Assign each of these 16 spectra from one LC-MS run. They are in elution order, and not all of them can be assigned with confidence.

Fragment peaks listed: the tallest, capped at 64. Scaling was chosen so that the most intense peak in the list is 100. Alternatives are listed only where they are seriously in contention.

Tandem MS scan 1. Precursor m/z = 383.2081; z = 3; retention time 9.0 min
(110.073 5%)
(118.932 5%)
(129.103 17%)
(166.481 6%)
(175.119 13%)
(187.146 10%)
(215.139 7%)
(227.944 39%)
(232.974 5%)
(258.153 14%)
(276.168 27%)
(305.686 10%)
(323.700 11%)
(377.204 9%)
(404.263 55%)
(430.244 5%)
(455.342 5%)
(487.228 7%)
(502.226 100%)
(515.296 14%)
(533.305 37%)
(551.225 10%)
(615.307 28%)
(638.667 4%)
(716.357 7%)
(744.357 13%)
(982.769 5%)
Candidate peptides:
* TREN[Deamidated]LEKTR, probability 98%
Formula: C46H82N16O18
Error: +2.8 ppm
Share of listed intensity explained: 70%
Cleavages seen: 6 of 8
Precursor neutral mass: 1146.602 Da
Peak labels:
(110.073 5%) = unknown
(118.932 5%) = unknown
(129.103 17%) = unknown
(166.481 6%) = unknown
(175.119 13%) = y1
(187.146 10%) = unknown
(215.139 7%) = unknown
(227.944 39%) = unknown
(232.974 5%) = unknown
(258.153 14%) = b2
(276.168 27%) = y2
(305.686 10%) = unknown
(323.700 11%) = y5++
(377.204 9%) = parent-H2O+++
(404.263 55%) = y3
(430.244 5%) = unknown
(455.342 5%) = unknown
(487.228 7%) = unknown
(502.226 100%) = b4
(515.296 14%) = y4-H2O
(533.305 37%) = y4
(551.225 10%) = unknown
(615.307 28%) = b5
(638.667 4%) = unknown
(716.357 7%) = a6
(744.357 13%) = b6
(982.769 5%) = unknown

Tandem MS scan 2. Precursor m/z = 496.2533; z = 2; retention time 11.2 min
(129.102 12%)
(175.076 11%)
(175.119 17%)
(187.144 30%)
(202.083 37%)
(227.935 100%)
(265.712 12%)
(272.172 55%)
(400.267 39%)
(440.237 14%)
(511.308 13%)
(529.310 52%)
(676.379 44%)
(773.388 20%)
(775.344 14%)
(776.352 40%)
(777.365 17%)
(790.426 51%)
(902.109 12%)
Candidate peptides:
* SNNFQ[Deamidated]KPR, probability 99%
Formula: C42H66N14O14
Error: +3.8 ppm
Share of listed intensity explained: 50%
Cleavages seen: 6 of 7
Precursor neutral mass: 990.492 Da
Peak labels:
(129.102 12%) = unknown
(175.076 11%) = unknown
(175.119 17%) = y1
(187.144 30%) = unknown
(202.083 37%) = b2
(227.935 100%) = unknown
(265.712 12%) = unknown
(272.172 55%) = y2
(400.267 39%) = y3
(440.237 14%) = unknown
(511.308 13%) = unknown
(529.310 52%) = y4
(676.379 44%) = y5
(773.388 20%) = unknown
(775.344 14%) = unknown
(776.352 40%) = unknown
(777.365 17%) = unknown
(790.426 51%) = y6
(902.109 12%) = unknown

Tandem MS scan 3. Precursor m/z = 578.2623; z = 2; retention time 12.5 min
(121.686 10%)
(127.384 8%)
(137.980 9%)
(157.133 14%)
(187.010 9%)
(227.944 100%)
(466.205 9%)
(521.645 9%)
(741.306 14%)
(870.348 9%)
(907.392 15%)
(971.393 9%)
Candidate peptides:
* ALTEM[Oxidation]QQM[Dioxidation]R, probability 85%
* something unlisted, probability 15%
Formula: C44H78N14O18S2
Error: +3.5 ppm
Share of listed intensity explained: 32%
Cleavages seen: 4 of 8
Precursor neutral mass: 1154.510 Da
Peak labels:
(121.686 10%) = unknown
(127.384 8%) = unknown
(137.980 9%) = unknown
(157.133 14%) = a2
(187.010 9%) = unknown
(227.944 100%) = unknown
(466.205 9%) = y3
(521.645 9%) = unknown
(741.306 14%) = y5
(870.348 9%) = y6
(907.392 15%) = y7-CH4SO
(971.393 9%) = y7

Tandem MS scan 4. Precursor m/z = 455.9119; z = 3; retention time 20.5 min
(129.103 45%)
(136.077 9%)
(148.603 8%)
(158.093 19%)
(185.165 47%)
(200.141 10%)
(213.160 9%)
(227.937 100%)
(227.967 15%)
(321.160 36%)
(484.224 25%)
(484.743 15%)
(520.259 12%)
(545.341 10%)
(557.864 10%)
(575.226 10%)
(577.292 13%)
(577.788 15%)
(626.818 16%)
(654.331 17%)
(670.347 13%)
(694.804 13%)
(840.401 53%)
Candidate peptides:
* LVNAKGEAVYC[Propionamide]K, probability 75%
* something unlisted, probability 25%
Precursor neutral mass: 1364.714 Da
Peak labels:
(129.103 45%) = y1-H2O
(136.077 9%) = Imm-Y
(148.603 8%) = unknown
(158.093 19%) = unknown
(185.165 47%) = a2
(200.141 10%) = int. AK
(213.160 9%) = b2
(227.937 100%) = unknown
(227.967 15%) = unknown
(321.160 36%) = y2
(484.224 25%) = y3
(484.743 15%) = y8++
(520.259 12%) = y9++
(545.341 10%) = unknown
(557.864 10%) = unknown
(575.226 10%) = unknown
(577.292 13%) = y10++
(577.788 15%) = y10++ iso1
(626.818 16%) = y11++
(654.331 17%) = y5
(670.347 13%) = unknown
(694.804 13%) = unknown
(840.401 53%) = y7

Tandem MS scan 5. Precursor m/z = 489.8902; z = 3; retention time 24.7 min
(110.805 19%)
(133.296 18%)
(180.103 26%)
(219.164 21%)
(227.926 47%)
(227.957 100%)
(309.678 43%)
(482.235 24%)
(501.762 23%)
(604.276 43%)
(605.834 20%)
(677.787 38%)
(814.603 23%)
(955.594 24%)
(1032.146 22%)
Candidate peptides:
* LM[Oxidation]EDTEDW[Trp->Kynurenin]RPR, probability 35%
* something unlisted, probability 65%
Precursor neutral mass: 1466.649 Da
Peak labels:
(110.805 19%) = unknown
(133.296 18%) = unknown
(180.103 26%) = unknown
(219.164 21%) = unknown
(227.926 47%) = unknown
(227.957 100%) = unknown
(309.678 43%) = y4++
(482.235 24%) = y7++
(501.762 23%) = unknown
(604.276 43%) = y9++
(605.834 20%) = unknown
(677.787 38%) = y10++
(814.603 23%) = unknown
(955.594 24%) = unknown
(1032.146 22%) = unknown

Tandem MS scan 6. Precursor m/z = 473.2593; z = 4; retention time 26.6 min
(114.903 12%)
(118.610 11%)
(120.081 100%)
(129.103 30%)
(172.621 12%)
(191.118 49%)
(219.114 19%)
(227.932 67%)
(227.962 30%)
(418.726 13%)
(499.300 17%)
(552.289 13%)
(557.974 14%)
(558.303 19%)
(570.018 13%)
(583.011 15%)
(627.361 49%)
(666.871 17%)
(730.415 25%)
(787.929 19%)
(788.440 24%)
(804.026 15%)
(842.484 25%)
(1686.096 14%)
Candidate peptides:
* FAPN[Deamidated]KSTTSISKQNLPR, probability 85%
* something unlisted, probability 15%
Formula: C82H136N24O27
Error: +3.9 ppm
Share of listed intensity explained: 51%
Cleavages seen: 6 of 16
Precursor neutral mass: 1889.008 Da
Peak labels:
(114.903 12%) = unknown
(118.610 11%) = unknown
(120.081 100%) = Imm-F
(129.103 30%) = unknown
(172.621 12%) = unknown
(191.118 49%) = a2
(219.114 19%) = b2
(227.932 67%) = unknown
(227.962 30%) = unknown
(418.726 13%) = unknown
(499.300 17%) = y4
(552.289 13%) = unknown
(557.974 14%) = y15+++
(558.303 19%) = unknown
(570.018 13%) = unknown
(583.011 15%) = unknown
(627.361 49%) = y5
(666.871 17%) = unknown
(730.415 25%) = y13++
(787.929 19%) = y14++
(788.440 24%) = unknown
(804.026 15%) = unknown
(842.484 25%) = y7
(1686.096 14%) = unknown

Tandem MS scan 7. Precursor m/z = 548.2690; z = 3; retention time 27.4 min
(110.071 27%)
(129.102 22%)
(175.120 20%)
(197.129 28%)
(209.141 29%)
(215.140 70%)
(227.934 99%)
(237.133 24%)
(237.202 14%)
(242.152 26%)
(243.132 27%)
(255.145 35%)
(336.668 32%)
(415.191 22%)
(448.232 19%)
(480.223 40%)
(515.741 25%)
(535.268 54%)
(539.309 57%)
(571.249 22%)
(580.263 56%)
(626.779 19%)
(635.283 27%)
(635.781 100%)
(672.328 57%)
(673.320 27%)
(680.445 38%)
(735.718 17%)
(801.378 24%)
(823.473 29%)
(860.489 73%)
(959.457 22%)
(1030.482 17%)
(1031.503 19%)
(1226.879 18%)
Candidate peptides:
* ELLQEASAEHSC[Propionamide]VR, probability 75%
* something unlisted, probability 25%
Precursor neutral mass: 1641.785 Da
Peak labels:
(110.071 27%) = Imm-H
(129.102 22%) = unknown
(175.120 20%) = y1
(197.129 28%) = unknown
(209.141 29%) = unknown
(215.140 70%) = a2
(227.934 99%) = unknown
(237.133 24%) = unknown
(237.202 14%) = unknown
(242.152 26%) = int. LQ
(243.132 27%) = b2
(255.145 35%) = unknown
(336.668 32%) = y5++
(415.191 22%) = unknown
(448.232 19%) = y3
(480.223 40%) = y8++
(515.741 25%) = y9++
(535.268 54%) = y4
(539.309 57%) = unknown
(571.249 22%) = unknown
(580.263 56%) = y10++
(626.779 19%) = unknown
(635.283 27%) = y11-H2O++
(635.781 100%) = y11-NH3++
(672.328 57%) = y5
(673.320 27%) = unknown
(680.445 38%) = unknown
(735.718 17%) = unknown
(801.378 24%) = y6
(823.473 29%) = unknown
(860.489 73%) = unknown
(959.457 22%) = unknown
(1030.482 17%) = y9
(1031.503 19%) = unknown
(1226.879 18%) = unknown

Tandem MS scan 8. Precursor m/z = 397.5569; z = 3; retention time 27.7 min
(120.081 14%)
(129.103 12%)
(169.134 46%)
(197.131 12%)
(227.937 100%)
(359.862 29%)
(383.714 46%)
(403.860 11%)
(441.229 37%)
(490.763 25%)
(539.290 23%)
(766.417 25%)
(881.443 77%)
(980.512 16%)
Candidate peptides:
* IPVN[Deamidated]SRFQTK, probability 90%
Formula: C53H87N15O16
Error: +2.8 ppm
Share of listed intensity explained: 64%
Cleavages seen: 4 of 9
Source protein: Dihydrolipoyl dehydrogenase (DLD, G5C2C6)
Taxon: Heterocephalus glaber
Precursor neutral mass: 1189.649 Da
Peak labels:
(120.081 14%) = Imm-F
(129.103 12%) = y1-H2O
(169.134 46%) = unknown
(197.131 12%) = unknown
(227.937 100%) = unknown
(359.862 29%) = y9+++
(383.714 46%) = y6++
(403.860 11%) = unknown
(441.229 37%) = y7++
(490.763 25%) = y8++
(539.290 23%) = y9++
(766.417 25%) = y6
(881.443 77%) = y7
(980.512 16%) = y8

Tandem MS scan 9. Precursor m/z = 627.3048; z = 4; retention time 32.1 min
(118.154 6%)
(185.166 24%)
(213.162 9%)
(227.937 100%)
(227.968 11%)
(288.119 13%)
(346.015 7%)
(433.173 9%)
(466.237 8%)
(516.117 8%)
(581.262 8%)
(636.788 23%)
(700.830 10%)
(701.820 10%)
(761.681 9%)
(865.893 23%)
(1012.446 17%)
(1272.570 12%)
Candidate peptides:
* VLTGEYISKDGAPYC[Carbamidomethyl]E[Methyl]KDYQR, probability 20%
* VLTGEYISKDGAPYC[Carbamidomethyl]EK[Methyl]DYQR, probability 15%
* something unlisted, probability 65%
Positional isomers that this scan does not fully resolve.
Precursor neutral mass: 2505.190 Da
Peak labels (top candidate):
(118.154 6%) = unknown
(185.166 24%) = a2
(213.162 9%) = b2
(227.937 100%) = unknown
(227.968 11%) = unknown
(288.119 13%) = int. TGE
(346.015 7%) = unknown
(433.173 9%) = unknown
(466.237 8%) = y3
(516.117 8%) = unknown
(581.262 8%) = y4
(636.788 23%) = y9++
(700.830 10%) = y11++
(701.820 10%) = unknown
(761.681 9%) = unknown
(865.893 23%) = y14++
(1012.446 17%) = y7
(1272.570 12%) = y9

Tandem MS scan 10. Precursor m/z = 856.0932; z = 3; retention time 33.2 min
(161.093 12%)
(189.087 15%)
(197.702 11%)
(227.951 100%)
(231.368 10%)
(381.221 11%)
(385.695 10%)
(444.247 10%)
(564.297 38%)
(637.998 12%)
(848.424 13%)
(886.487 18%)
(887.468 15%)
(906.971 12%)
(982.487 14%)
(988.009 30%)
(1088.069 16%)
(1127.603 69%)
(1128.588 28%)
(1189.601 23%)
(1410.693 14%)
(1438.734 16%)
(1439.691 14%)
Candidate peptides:
* TSSDSIYSRPGSSIPGSPGHTIYAK as its M+1 isotope, probability 90%
Formula: C111H173N31O39
Share of listed intensity explained: 41%
Cleavages seen: 6 of 24
Precursor neutral mass: 2565.258 Da (M+1 peak)
Peak labels:
(161.093 12%) = a2
(189.087 15%) = b2
(197.702 11%) = unknown
(227.951 100%) = unknown
(231.368 10%) = unknown
(381.221 11%) = y3
(385.695 10%) = unknown
(444.247 10%) = unknown
(564.297 38%) = y11++
(637.998 12%) = unknown
(848.424 13%) = unknown
(886.487 18%) = y8
(887.468 15%) = unknown
(906.971 12%) = unknown
(982.487 14%) = unknown
(988.009 30%) = y19++
(1088.069 16%) = y21++
(1127.603 69%) = y11
(1128.588 28%) = unknown
(1189.601 23%) = unknown
(1410.693 14%) = unknown
(1438.734 16%) = unknown
(1439.691 14%) = unknown

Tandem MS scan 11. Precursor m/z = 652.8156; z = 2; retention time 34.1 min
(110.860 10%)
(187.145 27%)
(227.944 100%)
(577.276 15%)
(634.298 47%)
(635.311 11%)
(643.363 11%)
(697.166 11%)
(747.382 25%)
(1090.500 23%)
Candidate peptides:
* TLNNDLGPSW[Dioxidation]R, probability 35%
* something unlisted, probability 65%
Precursor neutral mass: 1303.617 Da
Peak labels:
(110.860 10%) = unknown
(187.145 27%) = a2
(227.944 100%) = unknown
(577.276 15%) = y4
(634.298 47%) = y5
(635.311 11%) = unknown
(643.363 11%) = unknown
(697.166 11%) = unknown
(747.382 25%) = y6
(1090.500 23%) = y9

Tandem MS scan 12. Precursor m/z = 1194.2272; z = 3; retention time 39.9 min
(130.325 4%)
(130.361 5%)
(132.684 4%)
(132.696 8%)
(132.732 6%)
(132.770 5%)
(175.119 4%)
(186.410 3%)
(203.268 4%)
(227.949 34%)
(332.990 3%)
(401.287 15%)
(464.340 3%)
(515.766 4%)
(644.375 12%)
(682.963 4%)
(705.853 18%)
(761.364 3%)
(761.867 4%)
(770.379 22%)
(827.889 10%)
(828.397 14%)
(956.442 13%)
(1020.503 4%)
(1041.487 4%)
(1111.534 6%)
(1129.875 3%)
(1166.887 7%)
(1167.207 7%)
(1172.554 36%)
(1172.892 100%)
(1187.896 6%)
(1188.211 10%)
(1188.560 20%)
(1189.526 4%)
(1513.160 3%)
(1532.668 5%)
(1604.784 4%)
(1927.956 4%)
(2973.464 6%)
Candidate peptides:
* EGAAEPARVTEM[Oxidation]VPVDAADDEPGPERDDAGDLLR as its M+1 isotope, probability 90%
Formula: C147H235N43O59S
Share of listed intensity explained: 67%
Cleavages seen: 10 of 33
Precursor neutral mass: 3579.660 Da (M+1 peak)
Peak labels:
(130.325 4%) = unknown
(130.361 5%) = unknown
(132.684 4%) = unknown
(132.696 8%) = unknown
(132.732 6%) = unknown
(132.770 5%) = unknown
(175.119 4%) = y1
(186.410 3%) = unknown
(203.268 4%) = unknown
(227.949 34%) = unknown
(332.990 3%) = unknown
(401.287 15%) = y3
(464.340 3%) = unknown
(515.766 4%) = y9++
(644.375 12%) = y6
(682.963 4%) = unknown
(705.853 18%) = y13++
(761.364 3%) = y14-H2O++
(761.867 4%) = y14-NH3++
(770.379 22%) = y14++
(827.889 10%) = y15++
(828.397 14%) = y15++ iso1
(956.442 13%) = y18++
(1020.503 4%) = unknown
(1041.487 4%) = unknown
(1111.534 6%) = b11
(1129.875 3%) = unknown
(1166.887 7%) = unknown
(1167.207 7%) = unknown
(1172.554 36%) = parent-CH4SO+++
(1172.892 100%) = parent-CH4SO+++ iso1
(1187.896 6%) = parent-H2O+++
(1188.211 10%) = parent-NH3+++
(1188.560 20%) = unknown
(1189.526 4%) = unknown
(1513.160 3%) = unknown
(1532.668 5%) = b30++
(1604.784 4%) = b16-CH4SO
(1927.956 4%) = unknown
(2973.464 6%) = unknown

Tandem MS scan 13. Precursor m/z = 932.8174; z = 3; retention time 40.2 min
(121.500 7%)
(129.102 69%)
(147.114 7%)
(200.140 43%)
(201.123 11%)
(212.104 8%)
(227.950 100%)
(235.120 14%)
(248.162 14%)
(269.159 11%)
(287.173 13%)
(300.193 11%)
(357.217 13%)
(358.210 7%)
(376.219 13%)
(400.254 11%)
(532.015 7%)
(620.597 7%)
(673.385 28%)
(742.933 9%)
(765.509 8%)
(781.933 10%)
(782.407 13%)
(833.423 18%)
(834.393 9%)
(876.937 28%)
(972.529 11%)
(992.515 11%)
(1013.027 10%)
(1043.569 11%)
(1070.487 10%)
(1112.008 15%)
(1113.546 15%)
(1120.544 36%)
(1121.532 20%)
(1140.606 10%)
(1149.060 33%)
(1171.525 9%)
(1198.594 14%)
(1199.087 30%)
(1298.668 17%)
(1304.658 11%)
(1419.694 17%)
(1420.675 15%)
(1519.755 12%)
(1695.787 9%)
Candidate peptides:
* AKSIVASDSLAPHVDAISAEC[Carbamidomethyl]PSLQTK as its M+1 isotope, probability 99%
Formula: C119H199N33O42S
Share of listed intensity explained: 61%
Cleavages seen: 15 of 26
Source protein: medium-chain acyl-CoA ligase (Acsm5, A0AAX6R010)
Taxon: Heterocephalus glaber
Precursor neutral mass: 2795.430 Da (M+1 peak)
Peak labels:
(121.500 7%) = unknown
(129.102 69%) = y1-H2O
(147.114 7%) = y1
(200.140 43%) = b2
(201.123 11%) = int. SI
(212.104 8%) = unknown
(227.950 100%) = unknown
(235.120 14%) = int. PH
(248.162 14%) = y2
(269.159 11%) = b3-H2O
(287.173 13%) = b3
(300.193 11%) = int. SIV
(357.217 13%) = unknown
(358.210 7%) = y3-H2O
(376.219 13%) = y3
(400.254 11%) = b4
(532.015 7%) = unknown
(620.597 7%) = unknown
(673.385 28%) = y6
(742.933 9%) = unknown
(765.509 8%) = unknown
(781.933 10%) = unknown
(782.407 13%) = unknown
(833.423 18%) = y7
(834.393 9%) = unknown
(876.937 28%) = y16++
(972.529 11%) = b10
(992.515 11%) = unknown
(1013.027 10%) = unknown
(1043.569 11%) = b11
(1070.487 10%) = unknown
(1112.008 15%) = unknown
(1113.546 15%) = y21++
(1120.544 36%) = y10
(1121.532 20%) = unknown
(1140.606 10%) = unknown
(1149.060 33%) = y22++
(1171.525 9%) = unknown
(1198.594 14%) = y23++
(1199.087 30%) = y23++ iso1
(1298.668 17%) = y25++
(1304.658 11%) = y12
(1419.694 17%) = y13
(1420.675 15%) = unknown
(1519.755 12%) = unknown
(1695.787 9%) = unknown

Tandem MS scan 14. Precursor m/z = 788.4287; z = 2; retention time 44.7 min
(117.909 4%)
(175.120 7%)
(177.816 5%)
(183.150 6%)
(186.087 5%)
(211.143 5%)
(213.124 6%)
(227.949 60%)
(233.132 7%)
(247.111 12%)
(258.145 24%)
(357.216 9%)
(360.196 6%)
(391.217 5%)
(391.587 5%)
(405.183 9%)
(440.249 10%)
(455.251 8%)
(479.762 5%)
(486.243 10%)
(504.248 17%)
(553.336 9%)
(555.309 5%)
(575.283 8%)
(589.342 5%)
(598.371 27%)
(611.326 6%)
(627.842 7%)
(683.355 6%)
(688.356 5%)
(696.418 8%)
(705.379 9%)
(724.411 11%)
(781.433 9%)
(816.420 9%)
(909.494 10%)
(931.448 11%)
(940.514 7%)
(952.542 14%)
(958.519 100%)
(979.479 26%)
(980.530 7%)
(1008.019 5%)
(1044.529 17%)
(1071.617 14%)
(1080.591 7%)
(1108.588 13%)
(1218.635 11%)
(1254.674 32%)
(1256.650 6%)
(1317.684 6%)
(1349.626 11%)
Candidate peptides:
* TGVVM[Oxidation]IPGVSQLTEK as its M+1 isotope, probability 80%
* something unlisted, probability 20%
Precursor neutral mass: 1574.843 Da (M+1 peak)
Peak labels:
(117.909 4%) = unknown
(175.120 7%) = unknown
(177.816 5%) = unknown
(183.150 6%) = unknown
(186.087 5%) = unknown
(211.143 5%) = unknown
(213.124 6%) = unknown
(227.949 60%) = unknown
(233.132 7%) = unknown
(247.111 12%) = unknown
(258.145 24%) = b3
(357.216 9%) = b4
(360.196 6%) = int. VM[Oxidation]I
(391.217 5%) = unknown
(391.587 5%) = unknown
(405.183 9%) = unknown
(440.249 10%) = b5-CH4SO
(455.251 8%) = unknown
(479.762 5%) = y9++
(486.243 10%) = b5-H2O
(504.248 17%) = b5
(553.336 9%) = b6-CH4SO
(555.309 5%) = unknown
(575.283 8%) = unknown
(589.342 5%) = unknown
(598.371 27%) = unknown
(611.326 6%) = unknown
(627.842 7%) = unknown
(683.355 6%) = unknown
(688.356 5%) = y6-NH3
(696.418 8%) = unknown
(705.379 9%) = y6
(724.411 11%) = unknown
(781.433 9%) = unknown
(816.420 9%) = unknown
(909.494 10%) = unknown
(931.448 11%) = unknown
(940.514 7%) = y9-H2O
(952.542 14%) = unknown
(958.519 100%) = y9
(979.479 26%) = unknown
(980.530 7%) = unknown
(1008.019 5%) = unknown
(1044.529 17%) = unknown
(1071.617 14%) = y10
(1080.591 7%) = unknown
(1108.588 13%) = unknown
(1218.635 11%) = y11
(1254.674 32%) = unknown
(1256.650 6%) = unknown
(1317.684 6%) = y12
(1349.626 11%) = unknown

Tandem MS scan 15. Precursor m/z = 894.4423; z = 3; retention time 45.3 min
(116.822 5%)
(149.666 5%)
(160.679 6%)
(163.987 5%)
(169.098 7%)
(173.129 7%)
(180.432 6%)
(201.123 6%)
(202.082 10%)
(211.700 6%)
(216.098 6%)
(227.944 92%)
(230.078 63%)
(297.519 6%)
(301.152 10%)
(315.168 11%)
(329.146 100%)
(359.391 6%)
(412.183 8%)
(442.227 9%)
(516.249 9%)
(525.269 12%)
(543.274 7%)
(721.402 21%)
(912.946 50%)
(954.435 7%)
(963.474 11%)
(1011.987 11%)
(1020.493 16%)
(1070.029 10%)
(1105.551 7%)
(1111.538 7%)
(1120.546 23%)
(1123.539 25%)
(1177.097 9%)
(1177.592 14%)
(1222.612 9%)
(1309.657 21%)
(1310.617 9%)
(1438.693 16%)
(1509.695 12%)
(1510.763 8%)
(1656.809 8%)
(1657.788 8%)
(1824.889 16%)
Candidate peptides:
* NDVITVNTPAFAESVTEGDVRW[Trp->Kynurenin]EK, probability 85%
* something unlisted, probability 15%
Formula: C116H181N31O42
Error: +2.6 ppm
Share of listed intensity explained: 74%
Cleavages seen: 14 of 23
Source protein: Dihydrolipoyllysine-residue succinyltransferase component of 2-oxoglutarate dehydrogenase complex, mitochondrial (DLST, G5C1L8)
Taxon: Heterocephalus glaber
Precursor neutral mass: 2680.305 Da
Peak labels:
(116.822 5%) = unknown
(149.666 5%) = unknown
(160.679 6%) = unknown
(163.987 5%) = unknown
(169.098 7%) = int. PA
(173.129 7%) = int. TV-CO
(180.432 6%) = unknown
(201.123 6%) = int. TV
(202.082 10%) = a2
(211.700 6%) = unknown
(216.098 6%) = int. NT
(227.944 92%) = unknown
(230.078 63%) = b2
(297.519 6%) = unknown
(301.152 10%) = a3
(315.168 11%) = int. TVN
(329.146 100%) = b3
(359.391 6%) = unknown
(412.183 8%) = unknown
(442.227 9%) = b4
(516.249 9%) = int. PAFAE
(525.269 12%) = b5-H2O
(543.274 7%) = b5
(721.402 21%) = y5
(912.946 50%) = y16++
(954.435 7%) = unknown
(963.474 11%) = y17++
(1011.987 11%) = y18-NH3++
(1020.493 16%) = y18++
(1070.029 10%) = y19++
(1105.551 7%) = unknown
(1111.538 7%) = y20-H2O++
(1120.546 23%) = y20++
(1123.539 25%) = y9
(1177.097 9%) = y21++
(1177.592 14%) = y21++ iso1
(1222.612 9%) = y10
(1309.657 21%) = y11
(1310.617 9%) = unknown
(1438.693 16%) = y12
(1509.695 12%) = y13
(1510.763 8%) = unknown
(1656.809 8%) = y14
(1657.788 8%) = unknown
(1824.889 16%) = y16

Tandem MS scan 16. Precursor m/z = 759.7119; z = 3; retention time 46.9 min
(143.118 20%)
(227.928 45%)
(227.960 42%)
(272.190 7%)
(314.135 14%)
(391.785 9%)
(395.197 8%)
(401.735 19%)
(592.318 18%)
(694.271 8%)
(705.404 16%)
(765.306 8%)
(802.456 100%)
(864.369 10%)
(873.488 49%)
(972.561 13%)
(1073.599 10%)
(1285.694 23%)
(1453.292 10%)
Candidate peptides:
* AVDDSYNVQPDTVAPIW[Trp->Kynurenin]NLR, probability 35%
* something unlisted, probability 65%
Precursor neutral mass: 2276.114 Da
Peak labels:
(143.118 20%) = a2
(227.928 45%) = unknown
(227.960 42%) = unknown
(272.190 7%) = unknown
(314.135 14%) = int. PDT
(391.785 9%) = unknown
(395.197 8%) = unknown
(401.735 19%) = y6++
(592.318 18%) = y4
(694.271 8%) = unknown
(705.404 16%) = y5
(765.306 8%) = b7
(802.456 100%) = y6
(864.369 10%) = b8
(873.488 49%) = y7
(972.561 13%) = y8
(1073.599 10%) = y9
(1285.694 23%) = y11
(1453.292 10%) = unknown

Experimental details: Species listed for the study: Mus musculus and Heterocephalus glaber. Proteolysis: trypsin. Fragmentation: HCD; instrument: Orbitrap Exploris 480.